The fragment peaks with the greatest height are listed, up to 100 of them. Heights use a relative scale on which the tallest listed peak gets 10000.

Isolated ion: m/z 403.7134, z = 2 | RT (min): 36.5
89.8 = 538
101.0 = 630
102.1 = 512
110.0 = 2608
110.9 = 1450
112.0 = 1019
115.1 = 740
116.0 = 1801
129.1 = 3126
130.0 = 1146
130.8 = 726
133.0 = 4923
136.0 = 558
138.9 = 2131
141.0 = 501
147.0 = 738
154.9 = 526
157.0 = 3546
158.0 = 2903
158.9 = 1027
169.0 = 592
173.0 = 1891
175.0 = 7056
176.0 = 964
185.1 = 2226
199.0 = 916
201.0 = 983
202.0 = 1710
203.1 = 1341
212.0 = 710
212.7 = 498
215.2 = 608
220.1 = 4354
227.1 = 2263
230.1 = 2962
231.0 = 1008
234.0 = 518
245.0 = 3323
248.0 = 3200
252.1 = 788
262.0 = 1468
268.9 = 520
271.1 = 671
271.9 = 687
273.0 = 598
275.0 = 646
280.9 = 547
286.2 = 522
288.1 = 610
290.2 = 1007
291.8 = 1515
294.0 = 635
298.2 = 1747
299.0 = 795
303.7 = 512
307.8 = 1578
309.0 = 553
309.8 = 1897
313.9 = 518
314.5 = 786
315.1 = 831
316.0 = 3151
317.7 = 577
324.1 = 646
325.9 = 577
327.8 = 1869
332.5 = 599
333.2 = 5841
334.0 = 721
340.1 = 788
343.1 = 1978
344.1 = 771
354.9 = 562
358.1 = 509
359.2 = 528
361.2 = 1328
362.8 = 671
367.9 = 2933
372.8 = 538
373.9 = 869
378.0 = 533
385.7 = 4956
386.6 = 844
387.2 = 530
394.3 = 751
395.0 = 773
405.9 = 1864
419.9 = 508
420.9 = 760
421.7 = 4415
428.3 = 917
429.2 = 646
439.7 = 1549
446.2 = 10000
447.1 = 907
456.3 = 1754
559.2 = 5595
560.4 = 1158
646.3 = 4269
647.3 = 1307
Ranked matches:
  C[Carbamidomethyl]SIIASR [99%]
Theoretical neutral mass: 805.4116 Da; Mass error: +0.8 ppm; Explained intensity: 39%; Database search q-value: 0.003; Observed mass: 805.412 Da
Marked peaks: 446.2 -> y4+ | 175.0 -> y1+ | 333.2 -> y3+ | 559.2 -> y5+ | 133.0 -> a1+ | 220.1 -> a2+ | 646.3 -> y6+ | 157.0 -> y1-H2O+ | 248.0 -> b2+ | 230.1 -> b2-H2O+ | 343.1 -> b3-H2O+ | 456.3 -> b4-H2O+ | 262.0 -> y2+ | 361.2 -> b3+ | 647.3 -> y6+ 13C | 560.4 -> y5+ 13C | 447.1 -> y4+ 13C

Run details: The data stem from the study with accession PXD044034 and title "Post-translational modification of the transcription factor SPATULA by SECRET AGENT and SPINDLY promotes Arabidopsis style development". The origin of the sample is Arabidopsis thaliana. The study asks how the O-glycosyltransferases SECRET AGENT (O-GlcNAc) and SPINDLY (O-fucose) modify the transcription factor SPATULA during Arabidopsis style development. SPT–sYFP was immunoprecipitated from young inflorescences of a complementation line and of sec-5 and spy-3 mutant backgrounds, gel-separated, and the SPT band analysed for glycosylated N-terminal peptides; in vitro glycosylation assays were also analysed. GFP-Trap immunoprecipitation of SPT–sYFP from inflorescence buds, SDS-PAGE, in-gel trypsin digestion; nanoLC-MS/MS on C18 (HSS T3) with Orbitrap Eclipse/Fusion, positive mode, DDA with HCD MS2 in ion trap. Sample conditions: material: inflorescence. Proteolysis: trypsin. The technique used to fragment the peptides was HCD. Fragment masses are of low resolution, good to about 0.5 m/z.